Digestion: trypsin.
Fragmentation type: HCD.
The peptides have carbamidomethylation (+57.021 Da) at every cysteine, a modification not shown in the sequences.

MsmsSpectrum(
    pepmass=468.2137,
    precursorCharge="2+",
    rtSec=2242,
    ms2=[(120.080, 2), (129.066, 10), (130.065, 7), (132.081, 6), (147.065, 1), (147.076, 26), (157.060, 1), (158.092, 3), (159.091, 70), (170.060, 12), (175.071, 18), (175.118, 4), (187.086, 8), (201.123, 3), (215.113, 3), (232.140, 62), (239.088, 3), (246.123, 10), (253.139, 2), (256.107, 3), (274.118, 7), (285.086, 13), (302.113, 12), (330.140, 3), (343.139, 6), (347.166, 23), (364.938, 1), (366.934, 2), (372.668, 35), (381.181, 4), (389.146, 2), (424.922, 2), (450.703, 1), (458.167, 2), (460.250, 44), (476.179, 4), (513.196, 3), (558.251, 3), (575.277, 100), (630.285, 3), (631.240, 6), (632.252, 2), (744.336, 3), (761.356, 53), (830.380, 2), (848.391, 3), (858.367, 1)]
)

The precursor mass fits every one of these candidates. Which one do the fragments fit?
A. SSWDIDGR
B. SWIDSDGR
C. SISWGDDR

Answer: A

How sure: 99%
Annotation: 175.118 is y1 +R; 232.140 is y2 +G; 347.166 is y3 +D; 460.250 is y4 +I; 575.277 is y5 +D; 761.356 is y6 +W; 381.181 is y6^2; 848.391 is y7 +S; 175.071 is b2 +SS; 476.179 is b4 +WD; 158.092 is y1-NH3; 215.113 is y2-NH3; 330.140 is y3-NH3; 558.251 is y5-NH3; 744.336 is y6-NH3; 372.668 is y6-NH3^2; 830.380 is y7-H2O; 157.060 is b2-H2O; 343.139 is b3-H2O; 458.167 is b4-H2O; 147.076 is a2; 246.123 is SW-CO internal; 256.107 is SW-H2O internal; 274.118 is SW internal; 302.113 is WD internal; 389.146 is SWD internal; 159.091 is Imm-W